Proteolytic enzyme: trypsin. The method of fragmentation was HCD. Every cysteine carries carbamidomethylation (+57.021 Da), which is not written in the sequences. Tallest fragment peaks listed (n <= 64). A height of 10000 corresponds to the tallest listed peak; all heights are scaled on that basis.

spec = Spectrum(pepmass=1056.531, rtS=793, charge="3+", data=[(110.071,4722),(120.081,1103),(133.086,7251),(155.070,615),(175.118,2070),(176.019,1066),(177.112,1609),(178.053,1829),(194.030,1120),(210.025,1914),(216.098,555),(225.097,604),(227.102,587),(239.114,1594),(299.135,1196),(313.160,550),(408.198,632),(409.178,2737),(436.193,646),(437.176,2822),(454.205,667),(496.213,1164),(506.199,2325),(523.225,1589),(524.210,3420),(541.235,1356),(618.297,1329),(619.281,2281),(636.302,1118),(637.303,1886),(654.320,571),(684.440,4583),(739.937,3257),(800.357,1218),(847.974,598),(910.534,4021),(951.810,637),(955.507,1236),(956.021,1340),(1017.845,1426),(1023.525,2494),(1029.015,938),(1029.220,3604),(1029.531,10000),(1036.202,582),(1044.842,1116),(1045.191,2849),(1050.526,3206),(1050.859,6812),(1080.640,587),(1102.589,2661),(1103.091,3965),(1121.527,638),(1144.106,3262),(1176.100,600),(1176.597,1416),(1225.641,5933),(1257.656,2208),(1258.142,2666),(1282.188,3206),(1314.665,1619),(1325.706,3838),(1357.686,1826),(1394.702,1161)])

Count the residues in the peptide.
Residue count: 27.

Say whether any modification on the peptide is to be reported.
The answer is yes: oxidation on M8.

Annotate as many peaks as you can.
| m/z | ion |
|---|---|
| 175.118 | y1 |
| 684.440 | y6 |
| 910.534 | y8 |
| 1080.640 | y10 |
| 739.937 | y13(2+) |
| 847.974 | y15(2+) |
| 955.507 | y17(2+) |
| 1102.589 | y19(2+) |
| 1176.100 | y20(2+) |
| 1357.686 | y23(2+) |
| 216.098 | b2 |
| 454.205 | b4 |
| 541.235 | b5 |
| 654.320 | b6 |
| 1144.106 | y20-CH4SO(2+) |
| 299.135 | b3-H2O |
| 436.193 | b4-H2O |
| 437.176 | b4-NH3 |
| 523.225 | b5-H2O |
| 524.210 | b5-NH3 |
| 636.302 | b6-H2O |
| 800.357 | b7-NH3 |
| 1050.526 | p-H2O(3+) |
| 1050.859 | p-NH3(3+) |
| 225.097 | int. HS |
| 227.102 | int. PE |
| 239.114 | int. TH |
| 110.071 | immonium H |
| 120.081 | immonium F |
| 1103.091 | y19(2+) isotope |
| 1176.597 | y20(2+) isotope |

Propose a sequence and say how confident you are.
QSTHSIYM(ox)FFNTSELREAVPEPVLLSR
Estimated confidence: 0.99
Close rivals: none found

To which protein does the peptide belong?
Transforming growth factor beta-1 proprotein (TGFB1, P01137), residues 126 to 152.

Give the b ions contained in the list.
b2, b4, b5 and b6.

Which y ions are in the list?
y1, y6, y8, y10, y13, y15, y17, y19, y20 and y23.